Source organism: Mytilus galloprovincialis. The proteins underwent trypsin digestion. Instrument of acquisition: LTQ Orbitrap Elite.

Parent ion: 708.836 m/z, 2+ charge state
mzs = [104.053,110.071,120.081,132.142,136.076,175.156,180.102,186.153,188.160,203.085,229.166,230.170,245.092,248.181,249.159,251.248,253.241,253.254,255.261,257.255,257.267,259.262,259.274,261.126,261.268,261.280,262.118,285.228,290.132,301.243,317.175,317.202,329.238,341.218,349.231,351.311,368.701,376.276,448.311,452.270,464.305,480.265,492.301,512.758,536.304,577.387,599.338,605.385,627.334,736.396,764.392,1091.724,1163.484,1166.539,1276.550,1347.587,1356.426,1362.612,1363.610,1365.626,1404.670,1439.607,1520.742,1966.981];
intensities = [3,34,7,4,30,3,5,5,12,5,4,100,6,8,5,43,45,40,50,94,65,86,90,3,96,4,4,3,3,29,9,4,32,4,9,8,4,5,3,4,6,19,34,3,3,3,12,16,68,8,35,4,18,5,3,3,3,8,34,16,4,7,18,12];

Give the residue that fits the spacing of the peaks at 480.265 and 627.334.
A residue mass of 147.068, that of phenylalanine (F), matches the observed gap of 147.069.

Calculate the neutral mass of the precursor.
It is 1415.657 Da, since (m/z − 1.00728) × 2 gives that value.

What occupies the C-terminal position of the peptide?
Glycine, G.

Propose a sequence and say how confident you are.
1. (+229.16)-SYFHLM(+15.99)MWG (0.95)

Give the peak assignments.
104.053,immonium M
110.071,immonium H
120.081,immonium F
136.076,immonium Y
230.170,whole tag
262.118,y2
317.202,b1
452.270,a2
480.265,b2
512.758,b6^2+
599.338,a3
627.334,b3
736.396,a4
764.392,b4

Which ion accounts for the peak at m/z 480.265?
The peak at m/z 480.265 is the ion b2, which here means the first 2 residues (SY), charge 1+.